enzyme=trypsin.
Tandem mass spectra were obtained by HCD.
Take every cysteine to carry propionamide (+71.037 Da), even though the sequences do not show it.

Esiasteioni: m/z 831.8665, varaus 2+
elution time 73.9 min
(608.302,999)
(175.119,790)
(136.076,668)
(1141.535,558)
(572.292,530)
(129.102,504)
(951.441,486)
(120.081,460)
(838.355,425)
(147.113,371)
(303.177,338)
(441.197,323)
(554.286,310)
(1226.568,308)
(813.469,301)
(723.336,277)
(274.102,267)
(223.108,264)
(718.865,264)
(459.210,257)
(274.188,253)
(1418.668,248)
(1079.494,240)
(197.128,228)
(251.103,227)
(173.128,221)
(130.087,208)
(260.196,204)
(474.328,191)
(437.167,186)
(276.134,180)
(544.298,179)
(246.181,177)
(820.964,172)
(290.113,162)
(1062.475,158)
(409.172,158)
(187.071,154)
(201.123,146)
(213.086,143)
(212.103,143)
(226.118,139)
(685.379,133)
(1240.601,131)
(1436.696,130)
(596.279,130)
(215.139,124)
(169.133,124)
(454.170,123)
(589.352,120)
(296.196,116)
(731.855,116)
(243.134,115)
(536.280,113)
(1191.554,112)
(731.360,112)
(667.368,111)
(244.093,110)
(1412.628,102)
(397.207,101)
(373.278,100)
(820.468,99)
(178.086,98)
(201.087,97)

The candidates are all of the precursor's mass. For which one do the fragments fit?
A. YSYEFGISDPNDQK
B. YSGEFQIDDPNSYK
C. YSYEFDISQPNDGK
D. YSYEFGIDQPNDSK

B = YSGEFQIDDPNSYK. Matched fragment ions of the b and y series: 3 for A, 11 for B, 3 for C and 3 for D.

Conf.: secure
Fragment ions: 608.302 is y5, 136.076 is immonium Y, 129.102 is y1-H2O, 951.441 is y8, 120.081 is immonium F, 838.355 is y7, 147.113 is y1, 441.197 is int IDDP, 1226.568 is y10, 723.336 is y6, 274.102 is int SGE, 223.108 is a2, 1079.494 is y9, 251.103 is b2, 130.087 is y1-NH3, 437.167 is b4, 290.113 is b3-H2O, 1062.475 is y9-NH3, 409.172 is a4, 1412.628 is y12, 397.207 is y3